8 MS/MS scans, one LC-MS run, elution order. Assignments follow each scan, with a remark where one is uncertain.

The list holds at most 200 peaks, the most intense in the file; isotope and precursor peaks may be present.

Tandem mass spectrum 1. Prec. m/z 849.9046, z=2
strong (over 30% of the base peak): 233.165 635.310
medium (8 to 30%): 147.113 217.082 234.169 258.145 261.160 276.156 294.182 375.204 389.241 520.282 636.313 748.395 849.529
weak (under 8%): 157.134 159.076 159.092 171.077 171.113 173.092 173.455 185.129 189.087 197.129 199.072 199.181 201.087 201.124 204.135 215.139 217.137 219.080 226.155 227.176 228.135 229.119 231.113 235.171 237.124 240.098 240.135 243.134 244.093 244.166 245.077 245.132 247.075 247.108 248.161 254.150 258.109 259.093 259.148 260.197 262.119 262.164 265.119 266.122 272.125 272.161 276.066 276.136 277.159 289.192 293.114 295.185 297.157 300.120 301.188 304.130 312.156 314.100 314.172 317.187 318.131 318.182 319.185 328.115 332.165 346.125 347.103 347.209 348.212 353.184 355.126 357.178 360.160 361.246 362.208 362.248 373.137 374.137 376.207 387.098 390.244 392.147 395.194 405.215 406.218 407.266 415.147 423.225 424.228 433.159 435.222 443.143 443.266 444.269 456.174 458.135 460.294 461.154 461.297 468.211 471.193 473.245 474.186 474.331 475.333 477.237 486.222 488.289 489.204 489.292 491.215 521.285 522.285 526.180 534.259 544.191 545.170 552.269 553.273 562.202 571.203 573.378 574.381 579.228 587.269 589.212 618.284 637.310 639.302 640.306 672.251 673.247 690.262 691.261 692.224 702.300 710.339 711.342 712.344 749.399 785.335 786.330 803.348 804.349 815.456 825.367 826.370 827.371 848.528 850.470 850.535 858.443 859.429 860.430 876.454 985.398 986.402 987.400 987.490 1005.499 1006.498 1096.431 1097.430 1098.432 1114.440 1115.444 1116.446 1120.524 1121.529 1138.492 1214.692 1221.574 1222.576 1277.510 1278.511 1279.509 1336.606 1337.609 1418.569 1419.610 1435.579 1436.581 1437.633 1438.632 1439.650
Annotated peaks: y1 at 147.11 | y2 at 276.16 | y3 at 389.24 | y4 at 520.28 | y5 at 635.31 | y6 at 748.40 | y7 at 876.45 | y8 at 1005.50 | y9 at 1120.52 | y10 at 1221.57 | y11 at 1336.61 | y12 at 1437.63 | b2 at 261.16 | b3 at 362.21 | b4 at 477.24 | y2-H2O at 258.15 | y5-NH3 at 618.28 | y7-H2O at 858.44 | y7-NH3 at 859.43 | y8-H2O at 987.49 | a2 at 233.17 | int TD-CO at 189.09 | int IT-H2O at 197.13 | int TD-H2O at 199.07 | int ID-CO at 201.12 | int IT at 215.14 | int TD at 217.08 | int MI-CO at 217.14 | int DM-CO at 219.08 | int ID at 229.12 | int EQ-H2O at 240.10 | int IE at 243.13 | int DE at 245.08 | int MI at 245.13 | int DM at 247.08 | int EQ at 258.11 | int TDT-H2O at 300.12 | int TDT at 318.13 | int TDE-H2O at 328.12 | int TDE at 346.13 | int DEQ-H2O at 355.13 | int QID at 357.18 | int IDM at 360.16 | int DEQ at 373.14 | int TDTD at 433.16 | int DTDE at 461.15 | int IDMI at 473.25 | int TDEQ at 474.19 | int DEQI at 486.22 | int DMIE at 489.20 | a2 13C at 234.17 | a2 13C2 at 235.17 | y2-H2O 13C at 259.15 | b2 13C at 262.16 | y2 13C at 277.16 | int DEQ 13C at 374.14 | y3 13C at 390.24 | y4 13C at 521.29 | y4 13C2 at 522.29 | y5 13C at 636.31 | y6 13C at 749.40 | y7-NH3 13C at 860.43 | y8 13C at 1006.50 | y9 13C at 1121.53 | y10 13C at 1222.58 | y11 13C at 1337.61 | y12 13C at 1438.63
Leading candidate: FITDTDEQIDMIEK with an M+1 precursor
Confidence: almost certain
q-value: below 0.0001 | Source protein: Formate--tetrahydrofolate ligase (fhs, A0AAX3MAL3) | Order taken from the database: F1-I2

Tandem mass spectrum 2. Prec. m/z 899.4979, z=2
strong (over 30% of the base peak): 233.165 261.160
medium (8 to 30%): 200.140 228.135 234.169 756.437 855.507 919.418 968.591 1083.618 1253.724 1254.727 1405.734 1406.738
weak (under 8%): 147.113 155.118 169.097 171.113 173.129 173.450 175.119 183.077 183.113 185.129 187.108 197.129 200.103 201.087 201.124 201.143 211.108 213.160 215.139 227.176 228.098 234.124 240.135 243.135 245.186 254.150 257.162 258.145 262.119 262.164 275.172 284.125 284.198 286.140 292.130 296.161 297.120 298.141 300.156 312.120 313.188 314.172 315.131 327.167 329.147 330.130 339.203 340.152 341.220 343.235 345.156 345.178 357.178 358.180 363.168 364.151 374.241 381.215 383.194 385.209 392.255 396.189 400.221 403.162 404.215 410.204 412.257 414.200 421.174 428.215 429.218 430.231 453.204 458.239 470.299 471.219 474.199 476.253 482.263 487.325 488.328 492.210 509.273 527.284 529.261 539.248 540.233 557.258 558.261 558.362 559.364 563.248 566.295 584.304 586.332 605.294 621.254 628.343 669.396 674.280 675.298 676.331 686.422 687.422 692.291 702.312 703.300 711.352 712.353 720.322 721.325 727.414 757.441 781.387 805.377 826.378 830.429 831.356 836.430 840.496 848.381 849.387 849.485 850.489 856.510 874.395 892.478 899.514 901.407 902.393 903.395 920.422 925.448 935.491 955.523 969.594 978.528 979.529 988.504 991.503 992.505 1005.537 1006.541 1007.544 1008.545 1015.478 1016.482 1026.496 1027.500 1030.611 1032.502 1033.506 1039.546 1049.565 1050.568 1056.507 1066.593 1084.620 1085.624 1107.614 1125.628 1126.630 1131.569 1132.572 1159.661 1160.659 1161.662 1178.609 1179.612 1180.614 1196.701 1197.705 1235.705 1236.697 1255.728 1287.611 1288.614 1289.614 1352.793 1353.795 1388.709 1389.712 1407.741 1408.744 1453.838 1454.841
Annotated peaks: y1 at 147.11 | y4 at 430.23 | y5 at 586.33 | y7 at 756.44 | y8 at 855.51 | y9 at 968.59 | y10 at 1083.62 | y11 at 1196.70 | y12 at 1253.72 | y13 at 1352.79 | y14 at 1453.84 | b2 at 201.12 | b3 at 258.15 | b4 at 345.18 | b9 at 830.43 | y10-NH3 at 1066.59 | y12-H2O at 1235.71 | y12-NH3 at 1236.70 | b2-H2O at 183.11 | b3-H2O at 240.14 | b4-H2O at 327.17 | b5-H2O at 428.22 | b6-H2O at 527.28 | b7-H2O at 584.30 | a2 at 173.13 | p^2 at 899.51 | int PGE at 284.13 | int GID at 286.14 | int VGID at 385.21 | b5-H2O 13C at 429.22 | y7 13C at 757.44 | y8 13C at 856.51 | y9 13C at 969.59 | y10 13C at 1084.62 | y10 13C2 at 1085.62 | y11 13C at 1197.71 | y12 13C at 1254.73 | y12 13C2 at 1255.73 | y13 13C at 1353.80 | y14 13C at 1454.84
Leading candidate: LSGSTVGIDIVGLRPGEK
Confidence: highly likely
Error: -10.2 ppm | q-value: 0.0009 | Source protein: Polysaccharide biosynthesis protein (cap5D, D5RFH5) | Order taken from the database: L1-S2, G12-L13, P15-E17

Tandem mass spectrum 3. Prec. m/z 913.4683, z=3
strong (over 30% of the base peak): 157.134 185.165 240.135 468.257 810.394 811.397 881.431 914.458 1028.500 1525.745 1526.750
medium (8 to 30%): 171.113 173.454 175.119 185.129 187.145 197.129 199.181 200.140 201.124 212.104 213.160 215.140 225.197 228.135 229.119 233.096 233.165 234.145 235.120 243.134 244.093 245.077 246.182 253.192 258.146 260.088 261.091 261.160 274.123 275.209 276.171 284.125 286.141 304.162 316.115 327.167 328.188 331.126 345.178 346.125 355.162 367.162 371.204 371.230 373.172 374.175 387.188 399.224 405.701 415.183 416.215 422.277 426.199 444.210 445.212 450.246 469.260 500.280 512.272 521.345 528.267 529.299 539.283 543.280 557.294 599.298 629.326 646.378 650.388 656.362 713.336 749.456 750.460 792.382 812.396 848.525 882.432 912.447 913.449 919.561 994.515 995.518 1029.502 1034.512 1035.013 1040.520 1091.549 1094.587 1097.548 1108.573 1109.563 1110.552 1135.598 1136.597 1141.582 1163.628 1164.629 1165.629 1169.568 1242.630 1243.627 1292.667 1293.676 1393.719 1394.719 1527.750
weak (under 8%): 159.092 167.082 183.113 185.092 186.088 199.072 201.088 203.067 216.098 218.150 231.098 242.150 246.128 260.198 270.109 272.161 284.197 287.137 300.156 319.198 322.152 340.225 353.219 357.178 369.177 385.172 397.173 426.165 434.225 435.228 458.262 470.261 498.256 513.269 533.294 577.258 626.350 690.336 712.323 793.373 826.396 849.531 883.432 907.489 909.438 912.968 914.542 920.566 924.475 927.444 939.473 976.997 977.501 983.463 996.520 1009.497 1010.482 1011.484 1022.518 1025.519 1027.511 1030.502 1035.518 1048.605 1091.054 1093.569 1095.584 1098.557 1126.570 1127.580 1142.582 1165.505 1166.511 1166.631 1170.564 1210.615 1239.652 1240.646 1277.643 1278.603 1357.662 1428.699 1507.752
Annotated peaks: y2 at 234.15 | y3 at 371.20 | y4 at 468.26 | y5 at 599.30 | y5^2 at 300.16 | y6 at 713.34 | y6^2 at 357.18 | y7 at 810.39 | y7^2 at 405.70 | y8 at 881.43 | y9 at 1028.50 | y10 at 1141.58 | y11 at 1242.63 | y12 at 1357.66 | y13 at 1428.70 | y14 at 1525.75 | y18^2 at 977.00 | y19^2 at 1034.51 | y20^2 at 1091.05 | b2 at 185.13 | b3 at 272.16 | b4 at 387.19 | b5 at 444.21 | b6 at 557.29 | y4-H2O at 450.25 | y7-H2O at 792.38 | y7-NH3 at 793.37 | y9-H2O at 1010.48 | y14-H2O at 1507.75 | b4-H2O at 369.18 | b5-H2O at 426.20 | b6-H2O at 539.28 | b13-NH3 at 1292.67 | b22-H2O^2 at 1126.57 | a2 at 157.13 | a5 at 416.22 | a6 at 529.30 | int SDG at 260.09 | int PAD at 284.13 | int GIL at 284.20 | int DGI at 286.14 | int PHS at 322.15 | int IEK-H2O at 353.22 | int IEK at 371.23 | int ISDG at 373.17 | int PADT at 385.17 | int DGIL at 399.22 | int N(+0.98)GIE at 415.18 | int PADTI at 498.26 | int PNMPH at 577.26 | b5 13C at 445.21 | y4 13C at 469.26 | y7 13C at 811.40 | y7 13C2 at 812.40 | y8 13C at 882.43 | y8 13C2 at 883.43 | y18^2 13C at 977.50 | y9-H2O 13C at 1011.48 | y9 13C at 1029.50 | y9 13C2 at 1030.50 | y19^2 13C at 1035.01 | y19^2 13C2 at 1035.52 | y20^2 13C at 1091.55 | y10 13C at 1142.58 | y11 13C at 1243.63 | b13-NH3 13C at 1293.68 | y14 13C at 1526.75 | y14 13C2 at 1527.75
Leading candidate: AISDGILN(+0.98)GIEKPADTIFAPNMPHSK with an M+1 precursor
Confidence: highly likely
Source protein: Nickel ABC transporter, periplasmic nickel-binding protein (nikA, D5RAX1) | Order taken from the database: A1-I2, G9-K12, S25-K26

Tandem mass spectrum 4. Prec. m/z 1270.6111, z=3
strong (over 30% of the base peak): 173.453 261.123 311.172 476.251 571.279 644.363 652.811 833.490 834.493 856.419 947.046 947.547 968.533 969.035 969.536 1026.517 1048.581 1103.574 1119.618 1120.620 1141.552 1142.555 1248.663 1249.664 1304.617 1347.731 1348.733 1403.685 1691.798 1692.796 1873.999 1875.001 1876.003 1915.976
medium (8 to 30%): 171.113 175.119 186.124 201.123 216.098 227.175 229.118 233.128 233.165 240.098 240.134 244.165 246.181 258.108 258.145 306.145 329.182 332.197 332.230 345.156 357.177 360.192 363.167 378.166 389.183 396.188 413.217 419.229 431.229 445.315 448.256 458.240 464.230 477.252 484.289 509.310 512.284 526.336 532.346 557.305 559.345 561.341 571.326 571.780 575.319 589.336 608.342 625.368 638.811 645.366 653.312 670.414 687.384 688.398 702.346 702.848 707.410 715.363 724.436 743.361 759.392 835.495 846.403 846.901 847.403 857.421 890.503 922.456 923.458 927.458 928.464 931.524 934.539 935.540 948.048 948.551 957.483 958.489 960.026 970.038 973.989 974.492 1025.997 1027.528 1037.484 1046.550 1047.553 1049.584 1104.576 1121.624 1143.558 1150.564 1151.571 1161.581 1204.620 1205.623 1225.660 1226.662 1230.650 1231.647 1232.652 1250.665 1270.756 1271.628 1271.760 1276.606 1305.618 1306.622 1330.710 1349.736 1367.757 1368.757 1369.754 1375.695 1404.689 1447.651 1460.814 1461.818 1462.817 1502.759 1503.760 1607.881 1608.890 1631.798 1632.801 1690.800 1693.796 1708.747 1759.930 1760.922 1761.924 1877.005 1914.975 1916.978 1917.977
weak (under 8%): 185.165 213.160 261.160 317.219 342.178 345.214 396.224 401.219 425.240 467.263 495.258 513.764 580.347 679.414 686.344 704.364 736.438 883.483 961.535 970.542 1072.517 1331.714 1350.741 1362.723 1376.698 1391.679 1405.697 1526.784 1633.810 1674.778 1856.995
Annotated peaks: y2 at 246.18 | y3 at 317.22 | y5 at 559.35 | y8 at 931.52 | y9 at 1046.55 | y10 at 1161.58 | y11 at 1276.61 | y11^2 at 638.81 | y15 at 1691.80 | y15^2 at 846.40 | y18^2 at 1026.00 | b2 at 213.16 | b4 at 484.29 | b8 at 856.42 | b9 at 927.46 | b9^2 at 464.23 | b10 at 1026.52 | b10^2 at 513.76 | b11 at 1141.55 | b11^2 at 571.28 | b12 at 1304.62 | b12^2 at 652.81 | b13 at 1403.69 | b13^2 at 702.35 | b14 at 1502.76 | b15 at 1631.80 | y15-NH3 at 1674.78 | b4-NH3 at 467.26 | b14-NH3^2 at 743.36 | a2 at 185.17 | a13 at 1375.70 | int EAG-H2O at 240.10 | int EAG at 258.11 | int VEQ at 357.18 | int PYV at 360.19 | int VDY at 378.17 | int QPY at 389.18 | int VPFG at 401.22 | b11^2 13C at 571.78 | b12^2 13C at 653.31 | b13^2 13C at 702.85 | y15^2 13C at 846.90 | y15^2 13C2 at 847.40 | b8 13C at 857.42 | b9 13C at 928.46 | b10 13C at 1027.53 | y9 13C at 1047.55 | b11 13C at 1142.56 | b11 13C2 at 1143.56 | b12 13C at 1305.62 | b12 13C2 at 1306.62 | a13 13C at 1376.70 | b13 13C at 1404.69 | b13 13C2 at 1405.70 | b14 13C at 1503.76 | b15 13C at 1632.80 | b15 13C2 at 1633.81 | y15 13C at 1692.80 | y15 13C2 at 1693.80
Leading candidate: VIRDEAGDAVDYVVEQPYVPFGNN(+0.98)DDRTDELAVK
Confidence: highly likely
Error: +1.2 ppm | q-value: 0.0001 | Source protein: Formate acetyltransferase (pflB, D5RDZ7) | Order taken from the database: V1-I2, R3-D4, E5-D8, P17-V19, P20-N23, R27-D29, E30-L31, V33-K34

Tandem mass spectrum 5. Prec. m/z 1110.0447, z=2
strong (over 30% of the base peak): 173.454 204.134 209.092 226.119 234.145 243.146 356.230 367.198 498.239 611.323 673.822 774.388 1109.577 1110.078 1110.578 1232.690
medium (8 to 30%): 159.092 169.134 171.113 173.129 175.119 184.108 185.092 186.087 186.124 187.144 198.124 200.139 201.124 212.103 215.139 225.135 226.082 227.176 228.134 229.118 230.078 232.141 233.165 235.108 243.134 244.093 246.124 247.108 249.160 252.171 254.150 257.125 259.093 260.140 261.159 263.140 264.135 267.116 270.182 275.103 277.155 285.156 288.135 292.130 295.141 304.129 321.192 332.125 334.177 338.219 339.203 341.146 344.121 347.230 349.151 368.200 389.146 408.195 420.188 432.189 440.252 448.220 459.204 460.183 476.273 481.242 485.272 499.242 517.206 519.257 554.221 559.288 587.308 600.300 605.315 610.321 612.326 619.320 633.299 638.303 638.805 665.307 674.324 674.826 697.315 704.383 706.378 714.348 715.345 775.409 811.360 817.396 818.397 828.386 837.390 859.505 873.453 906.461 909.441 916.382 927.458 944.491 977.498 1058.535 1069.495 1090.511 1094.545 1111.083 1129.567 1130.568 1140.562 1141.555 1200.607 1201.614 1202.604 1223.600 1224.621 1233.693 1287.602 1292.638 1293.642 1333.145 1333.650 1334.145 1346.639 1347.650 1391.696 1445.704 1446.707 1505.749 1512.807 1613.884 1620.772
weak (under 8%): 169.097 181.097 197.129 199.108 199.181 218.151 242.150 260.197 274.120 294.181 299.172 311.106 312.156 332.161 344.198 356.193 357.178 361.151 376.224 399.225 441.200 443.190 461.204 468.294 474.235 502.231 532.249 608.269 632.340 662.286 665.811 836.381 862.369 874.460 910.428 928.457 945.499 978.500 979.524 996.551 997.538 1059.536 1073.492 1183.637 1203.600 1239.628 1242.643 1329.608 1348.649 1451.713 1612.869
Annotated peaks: y2 at 204.13 | y3 at 367.20 | y4 at 498.24 | y5 at 611.32 | y6 at 774.39 | y7 at 873.45 | y8 at 944.49 | y9 at 1058.54 | y10 at 1129.57 | y11 at 1292.64 | y12 at 1391.70 | y13 at 1505.75 | b2 at 243.15 | b3 at 356.23 | b4 at 485.27 | b5 at 600.30 | b6 at 714.35 | b7 at 828.39 | b8 at 927.46 | b9 at 1090.51 | b11^2 at 638.30 | b12 at 1346.64 | b12^2 at 673.82 | b13 at 1445.70 | y2-H2O at 186.12 | b2-H2O at 225.14 | b2-NH3 at 226.12 | b3-H2O at 338.22 | b3-NH3 at 339.20 | b6-NH3 at 697.32 | b7-NH3 at 811.36 | b8-H2O at 909.44 | b8-NH3 at 910.43 | b9-NH3 at 1073.49 | b12-NH3 at 1329.61 | b12-NH3^2 at 665.31 | int AV at 171.11 | int AN at 186.09 | int LE-CO at 215.14 | int N(+0.98)N at 230.08 | int YA at 235.11 | int LE at 243.13 | int YL-CO at 249.16 | int ANA at 257.13 | int VY at 263.14 | int YL at 277.16 | int NAV at 285.16 | int VYA at 334.18 | int N(+0.98)NN at 344.12 | int YAN at 349.15 | int ANAV at 356.19 | int VYL at 376.22 | int YLM at 408.20 | int YANA at 420.19 | int N(+0.98)NNV at 443.19 | int NVYA at 448.22 | y3 13C at 368.20 | y4 13C at 499.24 | y5 13C at 612.33 | b11^2 13C at 638.81 | b12-NH3^2 13C at 665.81 | b12^2 13C at 674.32 | b12^2 13C2 at 674.83 | y7 13C at 874.46 | b8 13C at 928.46 | y8 13C at 945.50 | y9 13C at 1059.54 | y10 13C at 1130.57 | y11 13C at 1293.64 | b12 13C at 1347.65 | b12 13C2 at 1348.65 | b13 13C at 1446.71
Leading candidate: NKLEN(+0.98)NNVYANAVYLMYGK
Confidence: highly likely
Lower-ranked matches: NKLENN(+0.98)NVYANAVYLMYGK [less likely]
Positional isomers that this scan does not fully resolve.
Error: +0.9 ppm | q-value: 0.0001 | Source protein: Methyltransferase domain protein (HMPREF0397_0624, D5RBN9) | Order taken from the database: N1-K2, G18-K19

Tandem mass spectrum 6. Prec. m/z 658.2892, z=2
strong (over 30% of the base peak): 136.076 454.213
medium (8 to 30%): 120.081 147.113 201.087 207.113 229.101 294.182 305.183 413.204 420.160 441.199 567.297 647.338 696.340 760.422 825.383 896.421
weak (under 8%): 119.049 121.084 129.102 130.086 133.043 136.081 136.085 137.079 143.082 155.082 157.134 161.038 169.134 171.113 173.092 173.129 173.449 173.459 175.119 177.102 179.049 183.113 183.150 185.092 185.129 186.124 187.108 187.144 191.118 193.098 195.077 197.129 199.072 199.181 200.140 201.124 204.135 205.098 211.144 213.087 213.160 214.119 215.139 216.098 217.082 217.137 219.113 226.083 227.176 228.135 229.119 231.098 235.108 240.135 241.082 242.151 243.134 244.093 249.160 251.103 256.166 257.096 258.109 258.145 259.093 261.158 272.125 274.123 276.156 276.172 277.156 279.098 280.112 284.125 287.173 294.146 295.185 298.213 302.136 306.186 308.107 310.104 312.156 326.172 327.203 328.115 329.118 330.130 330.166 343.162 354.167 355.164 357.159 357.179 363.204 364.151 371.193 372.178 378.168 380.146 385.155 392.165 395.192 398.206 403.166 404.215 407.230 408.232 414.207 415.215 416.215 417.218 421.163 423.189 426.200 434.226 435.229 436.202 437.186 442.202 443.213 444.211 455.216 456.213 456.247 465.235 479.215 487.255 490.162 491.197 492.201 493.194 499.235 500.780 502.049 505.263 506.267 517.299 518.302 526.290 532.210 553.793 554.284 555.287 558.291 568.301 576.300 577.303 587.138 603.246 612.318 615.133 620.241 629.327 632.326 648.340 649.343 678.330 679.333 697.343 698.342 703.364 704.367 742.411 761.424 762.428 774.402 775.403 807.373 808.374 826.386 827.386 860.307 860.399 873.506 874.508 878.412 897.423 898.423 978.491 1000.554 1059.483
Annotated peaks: y1 at 147.11 | y2 at 294.18 | y3 at 454.21 | y4 at 567.30 | y5 at 696.34 | y6 at 825.38 | y7 at 896.42 | y8 at 1059.48 | b2 at 257.10 | b3 at 420.16 | b4 at 491.20 | b5 at 620.24 | y1-H2O at 129.10 | y1-NH3 at 130.09 | y2-H2O at 276.17 | y3-H2O at 436.20 | y3-NH3 at 437.19 | y5-H2O at 678.33 | y6-H2O at 807.37 | y7-H2O at 878.41 | a2 at 229.10 | a3 at 392.17 | int AE-CO at 173.09 | int AE at 201.09 | int YA-CO at 207.11 | int EI-CO at 215.14 | int EE-CO at 231.10 | int YA at 235.11 | int EE-H2O at 241.08 | int EI at 243.13 | int IY-CO at 249.16 | int EE at 259.09 | int IC(+57.02) at 274.12 | int IY at 277.16 | int C(+57.02)F-CO at 280.11 | int C(+57.02)F at 308.11 | int AEE at 330.13 | int EEI-H2O at 354.17 | int YAE at 364.15 | int EEI at 372.18 | int EIC(+57.02)-H2O at 385.16 | int EIC(+57.02) at 403.17 | int AEEI at 443.21 | int YAEE at 493.19 | int EEIC(+57.02) at 532.21 | imm. F at 120.08 | imm. C(cam) at 133.04 | imm. Y at 136.08 | imm. F 13C at 121.08 | imm. Y 13C at 137.08 | y2 13C at 295.19 | b3 13C at 421.16 | y3 13C at 455.22 | b4 13C at 492.20 | y4 13C at 568.30 | y5-H2O 13C at 679.33 | y5 13C at 697.34 | y5 13C2 at 698.34 | y6-H2O 13C at 808.37 | y6 13C at 826.39 | y6 13C2 at 827.39 | y7 13C at 897.42 | y7 13C2 at 898.42
Leading candidate: C(+39.99)IYAEEIC(+57.02)FK
Confidence: more likely than not

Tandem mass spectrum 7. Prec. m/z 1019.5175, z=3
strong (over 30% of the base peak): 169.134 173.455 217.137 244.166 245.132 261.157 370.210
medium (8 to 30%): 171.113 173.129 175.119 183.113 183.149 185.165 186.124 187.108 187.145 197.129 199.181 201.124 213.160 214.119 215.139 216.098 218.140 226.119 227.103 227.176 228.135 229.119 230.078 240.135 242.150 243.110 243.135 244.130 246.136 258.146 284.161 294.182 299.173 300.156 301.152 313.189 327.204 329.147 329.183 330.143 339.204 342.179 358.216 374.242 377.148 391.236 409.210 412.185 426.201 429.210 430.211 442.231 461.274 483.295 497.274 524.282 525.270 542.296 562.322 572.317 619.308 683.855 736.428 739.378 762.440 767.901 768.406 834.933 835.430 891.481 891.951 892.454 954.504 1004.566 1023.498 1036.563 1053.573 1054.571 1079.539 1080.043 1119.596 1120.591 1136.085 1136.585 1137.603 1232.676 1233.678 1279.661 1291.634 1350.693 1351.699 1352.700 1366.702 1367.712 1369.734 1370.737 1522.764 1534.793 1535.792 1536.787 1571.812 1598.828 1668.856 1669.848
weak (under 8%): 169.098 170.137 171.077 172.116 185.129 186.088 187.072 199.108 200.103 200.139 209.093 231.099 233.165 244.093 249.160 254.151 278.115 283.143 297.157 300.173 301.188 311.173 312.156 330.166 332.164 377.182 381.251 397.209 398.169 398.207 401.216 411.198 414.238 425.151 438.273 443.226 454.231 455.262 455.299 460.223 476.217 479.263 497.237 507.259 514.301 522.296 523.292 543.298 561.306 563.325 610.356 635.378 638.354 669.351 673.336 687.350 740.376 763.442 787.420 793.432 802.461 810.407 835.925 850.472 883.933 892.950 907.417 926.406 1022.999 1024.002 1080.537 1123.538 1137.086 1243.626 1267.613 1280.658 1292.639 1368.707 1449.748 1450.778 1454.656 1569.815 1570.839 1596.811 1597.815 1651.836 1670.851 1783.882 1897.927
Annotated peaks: y2 at 261.16 | y3 at 374.24 | y4 at 461.27 | y5 at 562.32 | y7 at 762.44 | y8 at 891.48 | y9 at 1004.57 | y10 at 1119.60 | y11 at 1232.68 | y12 at 1369.73 | y14 at 1571.81 | y15 at 1668.86 | y15^2 at 834.93 | y16^2 at 891.95 | y17 at 1897.93 | y18^2 at 1023.00 | y19^2 at 1079.54 | y20^2 at 1136.09 | b2 at 245.13 | b3 at 358.22 | b7 at 687.35 | y2-NH3 at 244.13 | y15-NH3 at 1651.84 | b16-H2O at 1669.85 | a2 at 217.14 | int SGA at 216.10 | int LSG-H2O at 240.14 | int GAN at 243.11 | int LSG at 258.15 | int LES-H2O at 312.16 | int NVL at 327.20 | int LSGA at 329.18 | int SGAN at 330.14 | int LES at 330.17 | int MLS at 332.16 | int GANV at 342.18 | int FDN at 377.15 | int HLDL at 479.26 | a2 13C at 218.14 | b2 13C at 246.14 | y5 13C at 563.33 | y7 13C at 763.44 | y15^2 13C at 835.43 | y15^2 13C2 at 835.93 | y16^2 13C at 892.45 | y16^2 13C2 at 892.95 | y18^2 13C at 1023.50 | y18^2 13C2 at 1024.00 | y19^2 13C at 1080.04 | y19^2 13C2 at 1080.54 | y10 13C at 1120.59 | y20^2 13C at 1136.59 | y20^2 13C2 at 1137.09 | y11 13C at 1233.68 | y12 13C at 1370.74 | b16-H2O 13C at 1670.85
Leading candidate: LMLSGANVLLFDNPSDHLDLESITSLNK
Confidence: highly likely
Error: -7.5 ppm | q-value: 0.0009 | Source protein: ABC transporter, ATP-binding protein (HMPREF0397_0640, D5RBQ5) | Order taken from the database: L1-M2, S4-N7, S15-D16, S22-I23, N27-K28

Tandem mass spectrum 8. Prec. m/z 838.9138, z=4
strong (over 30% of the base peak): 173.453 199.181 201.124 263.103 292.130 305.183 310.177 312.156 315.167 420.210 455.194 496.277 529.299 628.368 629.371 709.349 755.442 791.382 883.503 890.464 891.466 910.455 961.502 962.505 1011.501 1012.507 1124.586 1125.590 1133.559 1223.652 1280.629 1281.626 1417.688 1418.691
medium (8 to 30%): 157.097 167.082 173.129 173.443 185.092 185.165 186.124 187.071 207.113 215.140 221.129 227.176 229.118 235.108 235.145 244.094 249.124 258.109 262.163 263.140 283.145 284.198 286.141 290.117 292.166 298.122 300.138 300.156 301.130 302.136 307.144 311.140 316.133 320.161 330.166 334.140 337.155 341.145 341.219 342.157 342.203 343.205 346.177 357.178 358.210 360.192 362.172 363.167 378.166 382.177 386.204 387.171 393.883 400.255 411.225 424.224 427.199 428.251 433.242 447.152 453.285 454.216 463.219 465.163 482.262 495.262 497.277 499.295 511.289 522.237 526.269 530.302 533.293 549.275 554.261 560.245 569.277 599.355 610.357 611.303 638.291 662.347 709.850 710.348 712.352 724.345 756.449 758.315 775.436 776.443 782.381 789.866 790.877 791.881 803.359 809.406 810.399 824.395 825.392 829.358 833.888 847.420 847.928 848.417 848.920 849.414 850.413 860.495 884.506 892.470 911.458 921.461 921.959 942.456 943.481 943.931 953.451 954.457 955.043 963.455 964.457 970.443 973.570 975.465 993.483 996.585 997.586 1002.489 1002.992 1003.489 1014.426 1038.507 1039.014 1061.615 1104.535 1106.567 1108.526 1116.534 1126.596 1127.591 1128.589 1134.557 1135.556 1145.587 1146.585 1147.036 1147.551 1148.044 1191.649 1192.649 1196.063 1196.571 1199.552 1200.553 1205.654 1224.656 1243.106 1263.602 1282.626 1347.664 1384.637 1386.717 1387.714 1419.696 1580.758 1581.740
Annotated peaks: y2 at 310.18 | y4 at 496.28 | y5 at 611.30 | y6 at 712.35 | y7 at 849.41 | y8 at 963.46 | y10 at 1133.56 | y11 at 1280.63 | y12 at 1417.69 | y12^2 at 709.35 | y13 at 1580.76 | y13^2 at 790.88 | y14^2 at 847.42 | y16^2 at 1002.49 | y19^2 at 1147.04 | b3 at 315.17 | b4 at 428.25 | b5 at 529.30 | b6 at 628.37 | b7 at 775.44 | b8 at 890.46 | b9 at 961.50 | b11 at 1145.59 | b13 at 1347.66 | y2-H2O at 292.17 | y10-NH3 at 1116.53 | y11-NH3 at 1263.60 | y16-H2O^2 at 993.48 | b4-NH3 at 411.23 | b5-H2O at 511.29 | b6-H2O at 610.36 | b22-NH3^2 at 1243.11 | a4 at 400.26 | int SMA at 290.12 | int PSM-H2O at 298.12 | int ADI at 300.16 | int DSV at 302.14 | int DIT-H2O at 312.16 | int PSM at 316.13 | int DIT at 330.17 | int FDA at 334.14 | int HFG at 342.16 | int VFD at 362.17 | int AYF at 382.18 | int APSM at 387.17 | int YFL at 424.22 | int TVFD at 463.22 | int AYFL at 495.26 | y4 13C at 497.28 | b5 13C at 530.30 | b6 13C at 629.37 | y12^2 13C at 709.85 | y12^2 13C2 at 710.35 | b7 13C at 776.44 | y13^2 13C at 791.38 | y13^2 13C2 at 791.88 | y14^2 13C at 847.93 | y7 13C at 850.41 | b8 13C at 891.47 | b8 13C2 at 892.47 | b9 13C at 962.51 | y8 13C at 964.46 | y16^2 13C at 1002.99 | y16^2 13C2 at 1003.49 | y10 13C at 1134.56 | y10 13C2 at 1135.56 | b11 13C at 1146.59 | y11 13C at 1281.63 | y11 13C2 at 1282.63 | y12 13C at 1418.69 | y12 13C2 at 1419.70
Leading candidate: KADITVFDAPSMAYFLYHFGINHTDSVYK with an M+2 precursor
Confidence: almost certain
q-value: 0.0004 | Source protein: Imidazolonepropionase (hutI, Q8RFG1) | Order taken from the database: K1-D3, M12-A13, Y14-F15, G20-I21, S26-V27, Y28-K29

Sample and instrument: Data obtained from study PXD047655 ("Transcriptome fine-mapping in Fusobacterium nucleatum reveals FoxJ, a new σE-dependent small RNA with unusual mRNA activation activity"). Species of origin: Fusobacterium nucleatum subsp. nucleatum ATCC 23726. The proteins underwent trypsin digestion. Recorded with HCD fragmentation (instrument: Orbitrap Fusion).